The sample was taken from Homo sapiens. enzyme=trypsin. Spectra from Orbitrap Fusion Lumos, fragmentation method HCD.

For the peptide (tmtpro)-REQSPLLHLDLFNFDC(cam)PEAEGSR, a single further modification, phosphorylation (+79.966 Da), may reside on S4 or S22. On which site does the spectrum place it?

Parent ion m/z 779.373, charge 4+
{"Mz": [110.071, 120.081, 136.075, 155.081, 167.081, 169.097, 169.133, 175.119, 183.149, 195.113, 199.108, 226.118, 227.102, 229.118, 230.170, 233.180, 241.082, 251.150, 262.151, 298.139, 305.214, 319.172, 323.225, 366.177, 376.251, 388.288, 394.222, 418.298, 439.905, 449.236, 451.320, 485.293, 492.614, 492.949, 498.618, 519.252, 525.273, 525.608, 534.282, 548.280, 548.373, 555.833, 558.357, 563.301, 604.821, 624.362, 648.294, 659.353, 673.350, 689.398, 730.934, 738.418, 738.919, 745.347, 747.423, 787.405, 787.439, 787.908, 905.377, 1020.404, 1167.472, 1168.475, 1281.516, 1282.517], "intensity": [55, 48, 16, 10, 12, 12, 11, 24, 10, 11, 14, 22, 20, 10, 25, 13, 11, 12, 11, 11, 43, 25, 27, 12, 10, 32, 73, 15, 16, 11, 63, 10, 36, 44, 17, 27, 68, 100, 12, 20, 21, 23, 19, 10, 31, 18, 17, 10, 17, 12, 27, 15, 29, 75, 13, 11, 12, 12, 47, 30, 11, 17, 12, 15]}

The site that agrees with b10^3 at 525.273, y7 at 745.347 and y8 at 905.377 is S4 and not S22. The modification resides on S4; written in full, (tmtpro)-REQS(ph)PLLHLDLFNFDC(cam)PEAEGSR.

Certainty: 99%
Fragment assignments: y1 175.119; y2 262.151; y3 319.172; y5 519.252; y6 648.294; y7 745.347; y8 905.377; y9 1020.404; y10 1167.472; y11 1281.516; b6^2 548.280; b7^2 604.821; b8^2 673.350; b8^3 449.236; b10^2 787.405; b10^3 525.273; b4-98 787.439; b4-98^2 394.222; b7-98^2 555.833; b8-98^2 624.362; b10-98^2 738.418; int PE-28 199.108; int PE 227.102; int LD 229.118; int LH 251.150; int PEA 298.139; int HLD 366.177; int PLLHLD 689.398; imm(H) 110.071; imm(F) 120.081; cleaved tag 305.214; b10^3 iso1 525.608; b10^2 iso1 787.908; y11 iso1 1282.517